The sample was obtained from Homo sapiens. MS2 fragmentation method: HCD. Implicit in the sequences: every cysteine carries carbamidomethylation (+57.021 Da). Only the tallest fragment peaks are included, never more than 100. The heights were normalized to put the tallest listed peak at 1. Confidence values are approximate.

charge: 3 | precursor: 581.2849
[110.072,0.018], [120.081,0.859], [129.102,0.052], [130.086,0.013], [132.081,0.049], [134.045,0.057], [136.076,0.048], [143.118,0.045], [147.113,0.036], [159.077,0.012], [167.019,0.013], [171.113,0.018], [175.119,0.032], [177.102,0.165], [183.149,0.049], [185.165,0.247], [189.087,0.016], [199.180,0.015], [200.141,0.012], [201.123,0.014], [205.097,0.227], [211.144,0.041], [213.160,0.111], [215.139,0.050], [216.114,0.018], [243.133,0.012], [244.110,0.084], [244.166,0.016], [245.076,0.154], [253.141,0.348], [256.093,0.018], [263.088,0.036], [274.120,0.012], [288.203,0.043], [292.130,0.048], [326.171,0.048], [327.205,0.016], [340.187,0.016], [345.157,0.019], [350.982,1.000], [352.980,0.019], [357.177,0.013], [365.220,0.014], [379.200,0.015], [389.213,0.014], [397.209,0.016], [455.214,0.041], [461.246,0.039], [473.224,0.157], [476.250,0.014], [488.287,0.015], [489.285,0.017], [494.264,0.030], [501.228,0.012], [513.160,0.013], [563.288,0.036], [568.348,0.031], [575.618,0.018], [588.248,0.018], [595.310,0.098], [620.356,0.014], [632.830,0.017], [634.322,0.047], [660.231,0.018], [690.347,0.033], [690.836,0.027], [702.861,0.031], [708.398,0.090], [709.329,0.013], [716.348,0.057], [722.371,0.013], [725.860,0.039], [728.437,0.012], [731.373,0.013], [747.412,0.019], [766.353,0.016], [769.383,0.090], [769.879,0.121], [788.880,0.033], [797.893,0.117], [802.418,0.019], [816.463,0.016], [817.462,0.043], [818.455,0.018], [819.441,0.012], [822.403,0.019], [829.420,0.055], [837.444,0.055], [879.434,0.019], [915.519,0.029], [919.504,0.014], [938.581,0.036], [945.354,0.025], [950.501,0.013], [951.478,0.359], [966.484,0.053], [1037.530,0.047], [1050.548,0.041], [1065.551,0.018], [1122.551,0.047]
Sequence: FGSADNIAHLKDPLED
ID confidence: secure, 99%
Also possible: none close
Modified residues: none
Precursor error: +0.6 ppm
Share of listed intensity explained: 40%
Protein: Transmembrane and coiled-coil domains protein 2 (TMCC2, O75069)
Position in protein: 436-451
Residues whose order the peaks leave open: N6-I7, P13-L14
Assignments:
110.07,immonium H
120.08,immonium F
134.05,y1
177.10,a2
205.10,b2
245.08,y2-H2O
263.09,y2
274.12,b3-H2O
292.13,b3
326.17,internal DPL
340.19,internal PLE
345.16,b4-H2O
455.21,y4-H2O
473.22,y4
575.62,precursor-NH3^3+
588.25,y5
632.83,y11^2+
690.35,y12^2+
716.35,y6
725.86,y13^2+
731.37,b14-H2O^2+
769.38,y14^2+
769.88,y14^2+ 13C
788.88,y15-H2O^2+
797.89,y15^2+
829.42,y7
966.48,y8
1037.53,y9